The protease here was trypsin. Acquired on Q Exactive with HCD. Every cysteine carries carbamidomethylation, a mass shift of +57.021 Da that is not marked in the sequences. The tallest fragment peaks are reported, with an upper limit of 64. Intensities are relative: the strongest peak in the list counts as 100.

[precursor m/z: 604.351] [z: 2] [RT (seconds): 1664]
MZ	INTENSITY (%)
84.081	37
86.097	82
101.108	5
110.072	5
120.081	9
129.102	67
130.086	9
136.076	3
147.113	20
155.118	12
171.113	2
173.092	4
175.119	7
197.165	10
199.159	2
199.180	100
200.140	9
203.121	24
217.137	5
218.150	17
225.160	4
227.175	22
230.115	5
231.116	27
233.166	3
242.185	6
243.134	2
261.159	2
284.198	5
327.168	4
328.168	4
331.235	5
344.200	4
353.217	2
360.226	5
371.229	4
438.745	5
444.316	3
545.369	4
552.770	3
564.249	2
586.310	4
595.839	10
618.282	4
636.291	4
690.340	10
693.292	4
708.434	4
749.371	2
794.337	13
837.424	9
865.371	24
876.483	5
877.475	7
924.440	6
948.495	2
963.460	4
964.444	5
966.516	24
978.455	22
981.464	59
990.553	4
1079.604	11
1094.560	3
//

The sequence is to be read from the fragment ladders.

Since the precursor at m/z 604.351 has charge 2+, its neutral mass is 1206.687 Da.

Reading from the C-terminal end, the y series starts at water plus a proton (19.018):
y1 147.113: +128.095 = K
y2 218.150: +71.037 = A
y3 331.235: +113.085 = L/I
y4 444.316: +113.081 = L/I
y5 545.369: +101.053 = T
y6 708.434: +163.065 = Y
y8 966.516: +258.082 = possibly E + E
y9 1079.604: +113.088 = L/I
Whole peptide (MH+) minus the last y ion: 128.09 = K

The b-ion series, read from the N-terminus, with a start of 1.007 (one proton):
b2 242.185: +241.178 = maybe K + L/I; order not shown
b3 371.229: +129.044 = E
b? 877.475: +506.246 = a gap (residues unknown)
b? 990.553: +113.078 = L/I
Difference between MH+ less water and the last b ion: 199.13 = maybe A + K; order not shown

Across the two ladders, b 371.229 to the complement of y 708.434: 129.04 = E

The matched peptide is KIEEYTLLAK, calculated mass 1206.686 Da. The steps do not tell L from I, so the letters chosen there are not shown by the ladders.

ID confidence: 99%
Assigned peaks: 86.097 (immonium L/I), 129.102 (y1-H2O), 84.081 (immonium K-NH3), 966.516 (y8), 147.113 (y1), 218.150 (y2), 1079.604 (y9), 595.839 (parent-NH3^2), 200.140 (y2-H2O), 130.086 (y1-NH3), 877.475 (b7), 242.185 (b2), 101.108 (a1), 331.235 (y3), 371.229 (b3), 990.553 (b8), 225.160 (b2-NH3), 545.369 (y5), 708.434 (y6), 444.316 (y4), 136.076 (immonium Y), 353.217 (b3-H2O), 948.495 (y8-H2O)
Looks chimeric with: VMIATEEEMR [z=2] - 175.119 (y1), 231.116 (b2), 344.200 (b3), 564.249 (y4), 693.292 (y5), 794.337 (y6), 865.371 (y7), 978.455 (y8)